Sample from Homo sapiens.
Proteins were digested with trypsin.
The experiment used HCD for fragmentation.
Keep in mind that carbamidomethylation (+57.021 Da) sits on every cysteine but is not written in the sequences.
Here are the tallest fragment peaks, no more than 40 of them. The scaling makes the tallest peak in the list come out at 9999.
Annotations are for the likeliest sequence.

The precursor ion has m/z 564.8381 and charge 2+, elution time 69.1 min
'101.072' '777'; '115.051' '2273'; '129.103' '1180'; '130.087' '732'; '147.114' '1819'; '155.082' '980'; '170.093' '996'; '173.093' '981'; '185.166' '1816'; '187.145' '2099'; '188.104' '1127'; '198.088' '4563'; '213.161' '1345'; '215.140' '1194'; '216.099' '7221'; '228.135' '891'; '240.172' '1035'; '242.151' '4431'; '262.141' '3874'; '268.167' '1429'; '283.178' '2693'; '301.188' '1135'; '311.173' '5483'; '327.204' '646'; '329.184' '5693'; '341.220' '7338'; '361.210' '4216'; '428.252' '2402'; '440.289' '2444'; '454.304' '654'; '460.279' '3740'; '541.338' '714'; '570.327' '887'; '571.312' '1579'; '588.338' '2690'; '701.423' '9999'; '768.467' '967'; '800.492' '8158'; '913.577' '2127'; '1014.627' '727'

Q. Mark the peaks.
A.
147.11 → y1+
262.14 → y2+
361.21 → y3+
460.28 → y4+
588.34 → y5+
701.42 → y6+
800.49 → y7+
913.58 → y8+
1014.63 → y9+
115.05 → b1+
216.10 → b2+
329.18 → b3+
428.25 → b4+
541.34 → b5+
768.47 → b7+
129.10 → y1-H2O+
130.09 → y1-NH3+
570.33 → y5-H2O+
571.31 → y5-NH3+
198.09 → b2-H2O+
311.17 → b3-H2O+
188.10 → a2+
301.19 → a3+
185.17 → internal LV-CO
187.15 → internal TL-CO
213.16 → internal LV
215.14 → internal TL
228.14 → internal QV
242.15 → internal LQ
327.20 → internal QVV
341.22 → internal VLQ
440.29 → internal VLQV
454.30 → internal LVLQ
101.07 → imm Q

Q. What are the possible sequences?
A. [Carbamyl]-ATLVLQVVDK, probability 0.99

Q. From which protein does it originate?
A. Myosin-binding protein C, cardiac-type (MYBPC3, Q14896), residues 1056 to 1065.

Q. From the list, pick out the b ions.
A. b1, b2, b3, b4, b5 and b7.

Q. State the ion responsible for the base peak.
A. Assignment for m/z 701.423: y6+, i.e. the last 6 residues (LQVVDK), charge 1+.